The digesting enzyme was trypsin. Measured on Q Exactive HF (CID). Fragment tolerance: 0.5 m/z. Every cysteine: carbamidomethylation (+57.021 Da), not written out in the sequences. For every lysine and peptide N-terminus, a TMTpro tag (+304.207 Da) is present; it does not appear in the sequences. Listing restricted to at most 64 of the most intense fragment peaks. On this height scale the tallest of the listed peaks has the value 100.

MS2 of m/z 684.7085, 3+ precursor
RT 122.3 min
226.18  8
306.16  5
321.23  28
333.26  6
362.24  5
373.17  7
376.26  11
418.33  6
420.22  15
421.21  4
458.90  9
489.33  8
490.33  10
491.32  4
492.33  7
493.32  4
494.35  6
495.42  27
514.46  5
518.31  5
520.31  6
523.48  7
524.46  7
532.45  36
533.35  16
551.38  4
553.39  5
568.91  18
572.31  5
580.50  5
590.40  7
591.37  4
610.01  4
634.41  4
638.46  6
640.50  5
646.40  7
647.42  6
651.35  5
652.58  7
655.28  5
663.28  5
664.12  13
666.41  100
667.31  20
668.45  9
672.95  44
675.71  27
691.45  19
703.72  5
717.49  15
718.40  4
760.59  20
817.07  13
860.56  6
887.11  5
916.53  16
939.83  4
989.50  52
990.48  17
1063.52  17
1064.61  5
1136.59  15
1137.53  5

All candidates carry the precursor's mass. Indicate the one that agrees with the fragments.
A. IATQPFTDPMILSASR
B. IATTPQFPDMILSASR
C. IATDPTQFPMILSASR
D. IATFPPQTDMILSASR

B, i.e. IATTPQFPDMILSASR. b and y ions that find a matching peak: 11 for A, 14 for B, 7 for C and 8 for D.

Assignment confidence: 99%
What each peak is:
333.26,y3
418.33,b1
420.22,y4
421.21,y4 iso1
458.90,b6^2
489.33,b2
495.42,y9^2
532.45,b7^2
533.35,y5
568.91,y10^2
590.40,b3
638.46,b9^2
646.40,y6
691.45,b4
760.59,b11^2
817.07,b12^2
860.56,b13^2
916.53,b6
989.50,y9
990.48,y9 iso1
1063.52,b7
1064.61,b7 iso1
1136.59,y10
1137.53,y10 iso1